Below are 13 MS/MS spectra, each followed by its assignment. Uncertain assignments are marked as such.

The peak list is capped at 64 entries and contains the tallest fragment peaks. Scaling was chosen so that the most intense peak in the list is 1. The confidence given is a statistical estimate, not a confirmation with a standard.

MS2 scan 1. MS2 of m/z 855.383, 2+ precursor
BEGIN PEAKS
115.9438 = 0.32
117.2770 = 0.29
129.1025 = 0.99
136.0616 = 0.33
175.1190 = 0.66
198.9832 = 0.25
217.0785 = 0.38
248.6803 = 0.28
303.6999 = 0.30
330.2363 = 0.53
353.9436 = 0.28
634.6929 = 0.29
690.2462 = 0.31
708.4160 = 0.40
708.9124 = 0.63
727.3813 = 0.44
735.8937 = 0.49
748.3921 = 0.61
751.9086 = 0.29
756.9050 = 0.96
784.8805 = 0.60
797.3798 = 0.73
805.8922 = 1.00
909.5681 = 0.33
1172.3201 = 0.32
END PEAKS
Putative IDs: none found

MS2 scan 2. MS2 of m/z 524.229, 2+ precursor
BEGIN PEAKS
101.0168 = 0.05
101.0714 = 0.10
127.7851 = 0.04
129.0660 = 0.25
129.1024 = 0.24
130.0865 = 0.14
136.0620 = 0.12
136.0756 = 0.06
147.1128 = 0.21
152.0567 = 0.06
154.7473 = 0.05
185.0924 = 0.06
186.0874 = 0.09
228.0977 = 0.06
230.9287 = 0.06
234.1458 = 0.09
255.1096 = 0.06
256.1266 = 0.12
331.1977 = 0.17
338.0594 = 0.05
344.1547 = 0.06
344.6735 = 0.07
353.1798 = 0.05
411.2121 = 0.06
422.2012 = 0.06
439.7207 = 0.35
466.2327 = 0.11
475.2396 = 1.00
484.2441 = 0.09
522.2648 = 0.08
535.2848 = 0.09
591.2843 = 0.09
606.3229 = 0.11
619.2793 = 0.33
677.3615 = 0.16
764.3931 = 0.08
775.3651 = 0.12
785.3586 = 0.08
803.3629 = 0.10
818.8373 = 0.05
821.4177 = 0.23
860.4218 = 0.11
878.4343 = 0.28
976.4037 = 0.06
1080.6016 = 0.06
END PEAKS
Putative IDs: none found

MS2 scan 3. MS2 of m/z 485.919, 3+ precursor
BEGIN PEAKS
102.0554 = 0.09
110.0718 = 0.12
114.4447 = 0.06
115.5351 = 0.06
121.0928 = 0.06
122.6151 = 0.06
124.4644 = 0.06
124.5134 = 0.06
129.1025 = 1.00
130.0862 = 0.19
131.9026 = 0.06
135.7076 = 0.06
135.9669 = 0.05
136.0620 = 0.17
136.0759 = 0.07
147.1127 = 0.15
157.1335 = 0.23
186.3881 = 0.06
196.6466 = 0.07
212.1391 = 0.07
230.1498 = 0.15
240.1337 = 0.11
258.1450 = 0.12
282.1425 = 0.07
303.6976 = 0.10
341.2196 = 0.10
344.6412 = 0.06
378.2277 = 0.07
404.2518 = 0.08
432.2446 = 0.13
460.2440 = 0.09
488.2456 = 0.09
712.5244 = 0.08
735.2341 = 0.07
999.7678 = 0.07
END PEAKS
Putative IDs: no confident match

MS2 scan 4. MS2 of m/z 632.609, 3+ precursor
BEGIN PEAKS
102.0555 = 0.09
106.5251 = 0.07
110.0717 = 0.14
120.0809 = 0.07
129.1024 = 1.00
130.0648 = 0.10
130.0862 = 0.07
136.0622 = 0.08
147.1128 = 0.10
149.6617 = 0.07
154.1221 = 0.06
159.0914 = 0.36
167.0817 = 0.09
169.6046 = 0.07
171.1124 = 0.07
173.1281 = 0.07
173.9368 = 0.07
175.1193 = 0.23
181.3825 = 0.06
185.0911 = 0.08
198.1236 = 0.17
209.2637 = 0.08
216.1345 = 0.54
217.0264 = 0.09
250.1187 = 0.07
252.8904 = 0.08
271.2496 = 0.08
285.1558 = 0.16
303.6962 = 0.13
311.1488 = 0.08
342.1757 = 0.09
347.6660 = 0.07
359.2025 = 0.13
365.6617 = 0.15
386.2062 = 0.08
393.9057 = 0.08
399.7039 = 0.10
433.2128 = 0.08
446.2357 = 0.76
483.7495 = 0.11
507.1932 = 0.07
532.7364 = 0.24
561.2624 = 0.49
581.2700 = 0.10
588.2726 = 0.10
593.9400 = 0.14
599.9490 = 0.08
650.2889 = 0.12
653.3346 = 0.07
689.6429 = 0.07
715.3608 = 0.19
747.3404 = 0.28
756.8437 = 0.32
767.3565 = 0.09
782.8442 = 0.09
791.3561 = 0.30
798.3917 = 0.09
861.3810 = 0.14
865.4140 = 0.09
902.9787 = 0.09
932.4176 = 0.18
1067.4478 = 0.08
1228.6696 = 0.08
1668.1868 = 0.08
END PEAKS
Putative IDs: none found

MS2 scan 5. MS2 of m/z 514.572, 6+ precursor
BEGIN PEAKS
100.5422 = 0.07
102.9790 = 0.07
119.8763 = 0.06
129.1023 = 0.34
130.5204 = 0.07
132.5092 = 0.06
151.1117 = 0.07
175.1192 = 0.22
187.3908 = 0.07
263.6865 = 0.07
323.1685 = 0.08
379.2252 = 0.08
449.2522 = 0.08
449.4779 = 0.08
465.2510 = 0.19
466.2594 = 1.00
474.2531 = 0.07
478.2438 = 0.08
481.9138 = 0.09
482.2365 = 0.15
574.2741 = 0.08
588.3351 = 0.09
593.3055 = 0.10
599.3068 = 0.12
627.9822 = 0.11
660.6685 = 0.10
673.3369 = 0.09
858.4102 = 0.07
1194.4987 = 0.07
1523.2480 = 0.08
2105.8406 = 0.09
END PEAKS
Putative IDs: unidentified

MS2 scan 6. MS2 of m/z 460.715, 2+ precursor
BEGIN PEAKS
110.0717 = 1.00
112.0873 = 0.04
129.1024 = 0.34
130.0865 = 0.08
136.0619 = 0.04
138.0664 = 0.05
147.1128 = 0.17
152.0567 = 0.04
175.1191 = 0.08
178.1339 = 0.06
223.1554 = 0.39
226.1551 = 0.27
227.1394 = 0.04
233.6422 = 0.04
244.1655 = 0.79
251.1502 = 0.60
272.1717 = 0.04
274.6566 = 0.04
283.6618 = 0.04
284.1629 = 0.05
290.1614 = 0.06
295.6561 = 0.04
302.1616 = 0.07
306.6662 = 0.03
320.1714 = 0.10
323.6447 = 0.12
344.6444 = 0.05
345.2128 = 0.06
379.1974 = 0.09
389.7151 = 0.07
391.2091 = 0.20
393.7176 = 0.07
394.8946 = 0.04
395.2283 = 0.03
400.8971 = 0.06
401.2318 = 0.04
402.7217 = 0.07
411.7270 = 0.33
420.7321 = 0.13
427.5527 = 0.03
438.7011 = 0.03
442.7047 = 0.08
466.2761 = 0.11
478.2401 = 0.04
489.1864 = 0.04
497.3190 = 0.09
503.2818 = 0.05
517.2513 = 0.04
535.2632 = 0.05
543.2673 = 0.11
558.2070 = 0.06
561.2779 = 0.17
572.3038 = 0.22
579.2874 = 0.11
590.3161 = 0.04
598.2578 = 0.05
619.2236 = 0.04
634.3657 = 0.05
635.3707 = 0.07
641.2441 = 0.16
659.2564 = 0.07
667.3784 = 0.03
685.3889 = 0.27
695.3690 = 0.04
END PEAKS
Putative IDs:
* HLS[+79.9663]ASTPK - 90%
Theoretical neutral mass: 919.4164 Da
Labelled peaks:
BEGIN PEAKS
110.0717 = 1.00 = immonium H
112.0873 = 0.04 = none
129.1024 = 0.34 = y1-H2O
130.0865 = 0.08 = y1-NH3
136.0619 = 0.04 = none
138.0664 = 0.05 = none
147.1128 = 0.17 = y1
152.0567 = 0.04 = none
175.1191 = 0.08 = none
178.1339 = 0.06 = none
223.1554 = 0.39 = a2
226.1551 = 0.27 = y2-H2O
227.1394 = 0.04 = y2-NH3
233.6422 = 0.04 = none
244.1655 = 0.79 = y2
251.1502 = 0.60 = b2
272.1717 = 0.04 = none
274.6566 = 0.04 = none
283.6618 = 0.04 = none
284.1629 = 0.05 = none
290.1614 = 0.06 = none
295.6561 = 0.04 = none
302.1616 = 0.07 = none
306.6662 = 0.03 = none
320.1714 = 0.10 = b3-H3PO4
323.6447 = 0.12 = none
344.6444 = 0.05 = none
345.2128 = 0.06 = y3
379.1974 = 0.09 = none
389.7151 = 0.07 = none
391.2091 = 0.20 = b4-H3PO4
393.7176 = 0.07 = none
394.8946 = 0.04 = none
395.2283 = 0.03 = none
400.8971 = 0.06 = none
401.2318 = 0.04 = none
402.7217 = 0.07 = none
411.7270 = 0.33 = p-H3PO4++
420.7321 = 0.13 = none
427.5527 = 0.03 = none
438.7011 = 0.03 = none
442.7047 = 0.08 = none
466.2761 = 0.11 = none
478.2401 = 0.04 = b5-H3PO4
489.1864 = 0.04 = b4
497.3190 = 0.09 = none
503.2818 = 0.05 = y5
517.2513 = 0.04 = none
535.2632 = 0.05 = none
543.2673 = 0.11 = none
558.2070 = 0.06 = b5-H2O
561.2779 = 0.17 = none
572.3038 = 0.22 = y6-H3PO4
579.2874 = 0.11 = b6-H3PO4
590.3161 = 0.04 = none
598.2578 = 0.05 = none
619.2236 = 0.04 = none
634.3657 = 0.05 = none
635.3707 = 0.07 = none
641.2441 = 0.16 = none
659.2564 = 0.07 = b6-H2O
667.3784 = 0.03 = none
685.3889 = 0.27 = y7-H3PO4
695.3690 = 0.04 = none
END PEAKS

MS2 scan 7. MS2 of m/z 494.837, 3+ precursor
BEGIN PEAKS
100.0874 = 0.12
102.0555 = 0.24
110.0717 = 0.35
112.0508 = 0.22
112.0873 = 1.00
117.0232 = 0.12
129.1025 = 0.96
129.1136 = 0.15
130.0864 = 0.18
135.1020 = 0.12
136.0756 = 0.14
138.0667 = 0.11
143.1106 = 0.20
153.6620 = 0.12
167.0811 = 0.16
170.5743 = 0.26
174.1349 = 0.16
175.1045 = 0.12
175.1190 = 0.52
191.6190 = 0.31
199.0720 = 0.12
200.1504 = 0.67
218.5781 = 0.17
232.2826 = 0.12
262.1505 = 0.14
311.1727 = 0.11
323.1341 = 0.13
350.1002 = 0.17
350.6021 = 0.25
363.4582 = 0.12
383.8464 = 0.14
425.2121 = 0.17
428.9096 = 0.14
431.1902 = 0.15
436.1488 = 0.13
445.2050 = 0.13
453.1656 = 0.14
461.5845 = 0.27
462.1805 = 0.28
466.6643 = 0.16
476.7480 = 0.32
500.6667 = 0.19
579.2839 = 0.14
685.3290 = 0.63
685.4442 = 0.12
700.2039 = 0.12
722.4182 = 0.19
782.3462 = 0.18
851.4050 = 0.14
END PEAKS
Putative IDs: unassigned

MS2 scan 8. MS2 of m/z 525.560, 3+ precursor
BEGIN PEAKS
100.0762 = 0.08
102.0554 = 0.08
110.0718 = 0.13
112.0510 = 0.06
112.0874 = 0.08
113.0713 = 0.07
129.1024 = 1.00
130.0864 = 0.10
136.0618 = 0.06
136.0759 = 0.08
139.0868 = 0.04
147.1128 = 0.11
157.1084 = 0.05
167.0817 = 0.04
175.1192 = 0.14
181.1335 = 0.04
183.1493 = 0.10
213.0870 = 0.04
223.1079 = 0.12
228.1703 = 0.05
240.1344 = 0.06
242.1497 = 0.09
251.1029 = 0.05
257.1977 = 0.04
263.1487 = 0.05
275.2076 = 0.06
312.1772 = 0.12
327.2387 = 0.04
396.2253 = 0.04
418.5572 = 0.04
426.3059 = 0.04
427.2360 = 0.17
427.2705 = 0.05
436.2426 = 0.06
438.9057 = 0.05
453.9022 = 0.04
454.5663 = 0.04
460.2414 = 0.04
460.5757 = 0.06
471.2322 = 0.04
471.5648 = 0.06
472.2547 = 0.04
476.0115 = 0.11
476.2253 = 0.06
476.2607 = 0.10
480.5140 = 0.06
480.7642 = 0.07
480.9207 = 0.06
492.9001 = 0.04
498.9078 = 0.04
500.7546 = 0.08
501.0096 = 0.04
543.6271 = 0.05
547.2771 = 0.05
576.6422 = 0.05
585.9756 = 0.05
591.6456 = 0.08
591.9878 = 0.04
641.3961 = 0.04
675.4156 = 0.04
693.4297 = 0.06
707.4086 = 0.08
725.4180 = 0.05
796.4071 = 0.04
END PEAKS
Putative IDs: not identified

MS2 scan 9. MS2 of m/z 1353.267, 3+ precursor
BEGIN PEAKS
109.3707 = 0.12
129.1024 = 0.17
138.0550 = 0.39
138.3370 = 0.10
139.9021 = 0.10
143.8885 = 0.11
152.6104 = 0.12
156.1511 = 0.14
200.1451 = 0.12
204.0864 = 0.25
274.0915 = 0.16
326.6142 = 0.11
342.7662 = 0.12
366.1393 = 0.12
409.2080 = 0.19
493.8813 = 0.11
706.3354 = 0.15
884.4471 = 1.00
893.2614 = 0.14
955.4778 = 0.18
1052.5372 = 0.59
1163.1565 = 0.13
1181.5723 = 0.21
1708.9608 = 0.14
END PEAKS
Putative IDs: no reliable match

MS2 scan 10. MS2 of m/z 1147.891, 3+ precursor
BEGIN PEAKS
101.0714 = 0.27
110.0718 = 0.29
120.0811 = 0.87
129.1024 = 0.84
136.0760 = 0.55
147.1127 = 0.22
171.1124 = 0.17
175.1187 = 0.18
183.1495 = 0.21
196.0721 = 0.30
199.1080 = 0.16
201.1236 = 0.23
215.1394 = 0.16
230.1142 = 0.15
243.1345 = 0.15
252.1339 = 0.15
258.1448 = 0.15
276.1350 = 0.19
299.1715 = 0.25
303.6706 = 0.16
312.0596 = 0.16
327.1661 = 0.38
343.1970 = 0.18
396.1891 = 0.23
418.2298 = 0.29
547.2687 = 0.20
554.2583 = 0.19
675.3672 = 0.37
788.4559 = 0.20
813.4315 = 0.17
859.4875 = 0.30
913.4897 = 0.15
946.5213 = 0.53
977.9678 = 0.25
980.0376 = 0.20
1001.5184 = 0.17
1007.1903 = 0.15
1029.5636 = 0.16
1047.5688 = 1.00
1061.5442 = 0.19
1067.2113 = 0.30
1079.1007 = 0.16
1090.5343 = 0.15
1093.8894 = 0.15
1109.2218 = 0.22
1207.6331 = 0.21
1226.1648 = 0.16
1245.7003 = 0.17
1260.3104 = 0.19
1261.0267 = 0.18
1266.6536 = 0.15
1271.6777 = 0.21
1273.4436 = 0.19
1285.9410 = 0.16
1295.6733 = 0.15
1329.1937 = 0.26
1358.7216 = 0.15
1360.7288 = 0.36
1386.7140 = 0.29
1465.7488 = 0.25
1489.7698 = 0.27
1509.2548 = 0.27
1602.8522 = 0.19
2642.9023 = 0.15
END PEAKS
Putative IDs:
* GSS[+79.9663]LSGTDDGAQEVVKDILEDVVTSAIKEAAEK - 55%
* GS[+79.9663]SLSGTDDGAQEVVKDILEDVVTSAIKEAAEK - 40%
Labelled peaks, taking the likeliest candidate:
BEGIN PEAKS
101.0714 = 0.27 = immonium Q
110.0718 = 0.29 = none
120.0811 = 0.87 = none
129.1024 = 0.84 = y1-H2O
136.0760 = 0.55 = none
147.1127 = 0.22 = y1
171.1124 = 0.17 = none
175.1187 = 0.18 = none
183.1495 = 0.21 = none
196.0721 = 0.30 = none
199.1080 = 0.16 = none
201.1236 = 0.23 = internal LS
215.1394 = 0.16 = internal LE-CO
230.1142 = 0.15 = none
243.1345 = 0.15 = internal LE
252.1339 = 0.15 = none
258.1448 = 0.15 = y2-H2O
276.1350 = 0.19 = none
299.1715 = 0.25 = none
303.6706 = 0.16 = none
312.0596 = 0.16 = b3
327.1661 = 0.38 = b4-H3PO4
343.1970 = 0.18 = internal VKD
396.1891 = 0.23 = none
418.2298 = 0.29 = y4
547.2687 = 0.20 = y5
554.2583 = 0.19 = none
675.3672 = 0.37 = y6
788.4559 = 0.20 = y7
813.4315 = 0.17 = none
859.4875 = 0.30 = y8
913.4897 = 0.15 = none
946.5213 = 0.53 = y9
977.9678 = 0.25 = none
980.0376 = 0.20 = y18++
1001.5184 = 0.17 = none
1007.1903 = 0.15 = none
1029.5636 = 0.16 = y19++
1047.5688 = 1.00 = y10
1061.5442 = 0.19 = none
1067.2113 = 0.30 = none
1079.1007 = 0.16 = y20++
1090.5343 = 0.15 = none
1093.8894 = 0.15 = none
1109.2218 = 0.22 = none
1207.6331 = 0.21 = none
1226.1648 = 0.16 = none
1245.7003 = 0.17 = y12
1260.3104 = 0.19 = none
1261.0267 = 0.18 = none
1266.6536 = 0.15 = none
1271.6777 = 0.21 = y24++
1273.4436 = 0.19 = none
1285.9410 = 0.16 = none
1295.6733 = 0.15 = none
1329.1937 = 0.26 = y25++
1358.7216 = 0.15 = none
1360.7288 = 0.36 = y13
1386.7140 = 0.29 = y26++
1465.7488 = 0.25 = y28++
1489.7698 = 0.27 = y14
1509.2548 = 0.27 = y29++
1602.8522 = 0.19 = y15
2642.9023 = 0.15 = none
END PEAKS

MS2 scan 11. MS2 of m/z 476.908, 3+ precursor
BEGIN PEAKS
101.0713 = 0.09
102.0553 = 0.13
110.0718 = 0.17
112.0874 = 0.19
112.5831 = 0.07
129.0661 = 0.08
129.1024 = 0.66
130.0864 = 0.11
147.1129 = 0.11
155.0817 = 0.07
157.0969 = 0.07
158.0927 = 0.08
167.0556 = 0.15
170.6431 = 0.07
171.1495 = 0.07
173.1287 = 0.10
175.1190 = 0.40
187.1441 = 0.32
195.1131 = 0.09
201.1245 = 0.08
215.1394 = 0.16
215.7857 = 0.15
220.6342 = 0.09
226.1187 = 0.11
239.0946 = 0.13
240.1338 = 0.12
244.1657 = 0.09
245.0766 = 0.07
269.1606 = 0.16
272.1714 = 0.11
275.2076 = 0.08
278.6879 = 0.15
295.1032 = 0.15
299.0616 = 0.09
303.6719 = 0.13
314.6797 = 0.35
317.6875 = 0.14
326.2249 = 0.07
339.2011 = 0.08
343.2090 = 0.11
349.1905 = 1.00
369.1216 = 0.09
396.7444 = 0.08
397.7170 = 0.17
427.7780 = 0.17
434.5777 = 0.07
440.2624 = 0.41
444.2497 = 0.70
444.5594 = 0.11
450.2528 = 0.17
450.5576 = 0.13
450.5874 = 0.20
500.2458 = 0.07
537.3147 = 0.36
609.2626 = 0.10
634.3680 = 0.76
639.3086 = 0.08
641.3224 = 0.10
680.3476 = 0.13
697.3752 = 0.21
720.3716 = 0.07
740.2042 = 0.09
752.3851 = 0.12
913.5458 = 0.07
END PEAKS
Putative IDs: no confident match

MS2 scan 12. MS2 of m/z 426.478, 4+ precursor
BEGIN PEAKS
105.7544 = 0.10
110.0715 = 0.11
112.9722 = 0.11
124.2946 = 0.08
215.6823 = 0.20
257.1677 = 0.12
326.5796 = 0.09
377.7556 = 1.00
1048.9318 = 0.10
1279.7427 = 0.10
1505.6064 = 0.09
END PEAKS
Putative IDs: no confident match

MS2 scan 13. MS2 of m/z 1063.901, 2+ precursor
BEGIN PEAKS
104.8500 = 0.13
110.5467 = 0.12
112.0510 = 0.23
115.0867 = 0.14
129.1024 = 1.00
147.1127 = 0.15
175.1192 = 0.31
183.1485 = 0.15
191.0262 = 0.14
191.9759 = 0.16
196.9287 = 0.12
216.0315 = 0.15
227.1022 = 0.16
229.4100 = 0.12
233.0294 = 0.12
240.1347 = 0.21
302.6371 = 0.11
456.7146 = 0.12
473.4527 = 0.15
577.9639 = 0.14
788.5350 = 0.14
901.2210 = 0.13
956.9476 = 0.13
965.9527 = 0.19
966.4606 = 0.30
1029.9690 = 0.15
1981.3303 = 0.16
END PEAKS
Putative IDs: unknown

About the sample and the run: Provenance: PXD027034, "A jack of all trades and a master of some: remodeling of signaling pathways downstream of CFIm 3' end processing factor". Taxonomy: Homo sapiens. The instrument in this experiment was Q Exactive HF.